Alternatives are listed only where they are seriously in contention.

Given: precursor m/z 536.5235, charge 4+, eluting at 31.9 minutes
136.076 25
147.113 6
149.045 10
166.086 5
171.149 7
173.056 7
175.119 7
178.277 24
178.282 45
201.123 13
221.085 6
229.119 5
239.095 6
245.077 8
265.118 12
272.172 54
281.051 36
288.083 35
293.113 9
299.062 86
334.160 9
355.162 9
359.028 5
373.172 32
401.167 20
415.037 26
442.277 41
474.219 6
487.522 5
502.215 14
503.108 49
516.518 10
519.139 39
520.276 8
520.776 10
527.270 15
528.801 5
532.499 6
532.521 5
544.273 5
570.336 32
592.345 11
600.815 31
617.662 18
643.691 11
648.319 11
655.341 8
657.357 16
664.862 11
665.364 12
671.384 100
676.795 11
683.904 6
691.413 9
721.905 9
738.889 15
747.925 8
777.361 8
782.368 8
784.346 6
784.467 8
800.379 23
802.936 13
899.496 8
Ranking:
1. KYEVM(ox)YIIRPNIDEESK (good, 90%)
Calculated mass: 2142.0667 Da
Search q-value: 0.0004
Protein match: Small ribosomal subunit protein bS6 (rpsF, P21468)
Position in protein: 3-19
Measured neutral mass: 2142.065 Da
Order taken from the database: K1-V4, R9-S16
Peak annotations:
* 147.113 = y1
* 544.273 = y9^2
* 600.815 = y10^2
* 657.357 = y11^2
* 738.889 = y12^2
* 520.276 = b4
* 334.160 = b5^2
* 474.219 = y4-H2O
* 136.076 = immonium Y

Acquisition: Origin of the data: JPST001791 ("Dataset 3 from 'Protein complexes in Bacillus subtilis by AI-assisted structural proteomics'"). The sample material stems from Bacillus subtilis subsp. subtilis str. 168. Conditions of this sample: strain: 168; material: cells, soluble proteome; treatment: in-cell crosslinking with DSSO; extract: crosslinked peptides enriched by cation exchange and size exclusion chromatography. For digestion, trypsin was used. The peptides were measured on Orbitrap Fusion Lumos.